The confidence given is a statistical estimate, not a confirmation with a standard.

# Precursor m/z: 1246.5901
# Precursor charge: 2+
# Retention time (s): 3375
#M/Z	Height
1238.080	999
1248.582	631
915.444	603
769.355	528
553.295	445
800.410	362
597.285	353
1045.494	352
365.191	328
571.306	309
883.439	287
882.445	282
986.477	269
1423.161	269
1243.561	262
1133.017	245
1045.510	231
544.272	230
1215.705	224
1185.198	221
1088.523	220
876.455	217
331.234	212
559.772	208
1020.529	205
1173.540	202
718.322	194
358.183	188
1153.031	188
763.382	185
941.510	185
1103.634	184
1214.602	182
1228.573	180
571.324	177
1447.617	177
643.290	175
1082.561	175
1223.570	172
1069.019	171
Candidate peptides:
#1 IDQTLTQDATGTMAYLQFEAM(+15.99)K - good, 90%
Molecular formula: C107H170N26O38S2 | Backbone bonds with an ion: 8 of 21 | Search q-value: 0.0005 | Neutral mass: 2491.166 Da
Assigned peaks:
  365.191 y3
  553.295 b5-H2O
  571.306 b5
  769.355 y6
  800.410 b7
  882.445 y7
  915.444 b8
  986.477 b9
  1045.510 y8
  1228.573 b12-NH3
  1238.080 prec-NH3^2

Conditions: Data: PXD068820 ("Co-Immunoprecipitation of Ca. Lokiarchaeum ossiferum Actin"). Taxon: Candidatus Lokiarchaeum ossiferum. Recorded for this sample: material: formaldehyde-crosslinked cell lysate; treatment: IgG beads (control); extract: immunoprecipitation, on-bead digest. The protease used was trypsin. These spectra were measured on timsTOF HT.